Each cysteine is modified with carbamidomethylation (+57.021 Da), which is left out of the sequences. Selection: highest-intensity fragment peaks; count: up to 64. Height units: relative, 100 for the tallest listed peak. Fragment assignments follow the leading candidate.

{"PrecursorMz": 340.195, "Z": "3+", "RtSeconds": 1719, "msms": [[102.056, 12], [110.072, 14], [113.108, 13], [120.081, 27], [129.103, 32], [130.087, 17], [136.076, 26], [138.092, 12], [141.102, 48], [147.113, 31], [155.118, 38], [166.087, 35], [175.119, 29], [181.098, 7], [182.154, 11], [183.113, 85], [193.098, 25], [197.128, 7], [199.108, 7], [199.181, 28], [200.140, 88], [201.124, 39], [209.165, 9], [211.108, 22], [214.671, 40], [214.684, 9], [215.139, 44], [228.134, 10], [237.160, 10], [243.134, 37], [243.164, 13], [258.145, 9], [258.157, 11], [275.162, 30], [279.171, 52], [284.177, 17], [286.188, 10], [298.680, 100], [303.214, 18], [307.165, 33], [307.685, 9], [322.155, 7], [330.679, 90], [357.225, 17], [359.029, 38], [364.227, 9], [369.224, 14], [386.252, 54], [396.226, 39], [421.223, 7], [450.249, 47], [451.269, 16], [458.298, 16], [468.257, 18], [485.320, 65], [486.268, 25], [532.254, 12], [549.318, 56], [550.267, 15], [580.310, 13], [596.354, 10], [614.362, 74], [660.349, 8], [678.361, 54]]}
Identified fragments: y1+ 147.113, y2+ 303.214, y3+ 450.249, y4+ 549.318, y4++ 275.162, y5+ 678.361, y6++ 396.226, b2+ 228.134, y1-H2O+ 129.103, y1-NH3+ 130.087, y2-NH3+ 286.188, y3-CH4SO+ 386.252, y4-CH4SO+ 485.320, y4-CH4SO++ 243.164, y5-CH4SO+ 614.362, y5-H2O+ 660.349, y5-H2O++ 330.679, y6-CH4SO++ 364.227, b2-NH3+ 211.108, a2+ 200.140, internal-EVM(ox)R 532.254, imm(E) 102.056
ID: NLIEVM(ox)RK, 99%
PTMs: oxidation on M6
Formula: C43H79N13O13S
Calculated monoisotopic mass: 1017.5641 Da
Intensity explained: 44%
Bonds covered: 6 of 7
Measured neutral mass: 1017.563 Da
Residues whose order the peaks leave open: N1-L2

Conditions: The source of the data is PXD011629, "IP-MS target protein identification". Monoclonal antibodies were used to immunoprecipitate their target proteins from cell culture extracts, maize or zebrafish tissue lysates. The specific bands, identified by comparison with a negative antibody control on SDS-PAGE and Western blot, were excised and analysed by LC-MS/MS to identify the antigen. Recorded for this sample: material: SDS-PAGE gel band of immunoprecipitate; treatment: immunoprecipitation with monoclonal antibody; extract: antibody pull-down, in-gel digest. Protease: trypsin. Fragmented by HCD.